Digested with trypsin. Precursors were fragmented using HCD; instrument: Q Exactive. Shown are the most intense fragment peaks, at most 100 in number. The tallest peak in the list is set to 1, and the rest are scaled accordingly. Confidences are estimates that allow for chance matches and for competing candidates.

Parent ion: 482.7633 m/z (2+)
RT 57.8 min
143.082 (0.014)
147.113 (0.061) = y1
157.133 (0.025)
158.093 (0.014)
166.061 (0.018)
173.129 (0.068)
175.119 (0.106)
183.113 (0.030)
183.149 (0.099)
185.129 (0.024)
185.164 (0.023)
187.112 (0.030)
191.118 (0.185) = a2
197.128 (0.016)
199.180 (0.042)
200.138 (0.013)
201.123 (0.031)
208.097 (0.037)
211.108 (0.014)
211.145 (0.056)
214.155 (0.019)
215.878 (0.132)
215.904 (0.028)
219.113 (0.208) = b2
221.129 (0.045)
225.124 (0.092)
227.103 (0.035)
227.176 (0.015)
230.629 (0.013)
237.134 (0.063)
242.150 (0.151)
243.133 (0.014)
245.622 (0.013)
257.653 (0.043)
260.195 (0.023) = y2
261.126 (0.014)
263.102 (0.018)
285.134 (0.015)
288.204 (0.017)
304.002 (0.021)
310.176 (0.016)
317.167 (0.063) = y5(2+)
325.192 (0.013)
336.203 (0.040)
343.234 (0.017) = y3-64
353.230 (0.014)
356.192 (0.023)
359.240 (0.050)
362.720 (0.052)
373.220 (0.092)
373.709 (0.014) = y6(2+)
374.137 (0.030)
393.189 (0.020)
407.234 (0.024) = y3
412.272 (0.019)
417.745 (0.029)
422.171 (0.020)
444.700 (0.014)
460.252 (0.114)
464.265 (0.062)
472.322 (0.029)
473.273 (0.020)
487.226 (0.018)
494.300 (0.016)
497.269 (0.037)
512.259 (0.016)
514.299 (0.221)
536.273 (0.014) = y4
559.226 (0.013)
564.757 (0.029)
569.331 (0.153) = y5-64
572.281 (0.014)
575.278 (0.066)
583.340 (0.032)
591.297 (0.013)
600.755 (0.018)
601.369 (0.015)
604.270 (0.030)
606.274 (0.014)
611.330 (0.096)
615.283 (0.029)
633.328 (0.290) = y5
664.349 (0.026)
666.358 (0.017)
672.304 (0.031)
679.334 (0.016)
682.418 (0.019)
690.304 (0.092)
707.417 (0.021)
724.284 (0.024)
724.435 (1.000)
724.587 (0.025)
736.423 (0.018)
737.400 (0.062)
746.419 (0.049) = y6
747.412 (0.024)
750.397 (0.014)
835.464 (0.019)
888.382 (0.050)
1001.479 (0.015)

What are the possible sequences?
{"AFIPEM[+15.9949]LK": 0.99}

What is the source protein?
Nuclear respiratory factor 1 (NRF1, A0A3Q1LRP7), residues 207 to 214.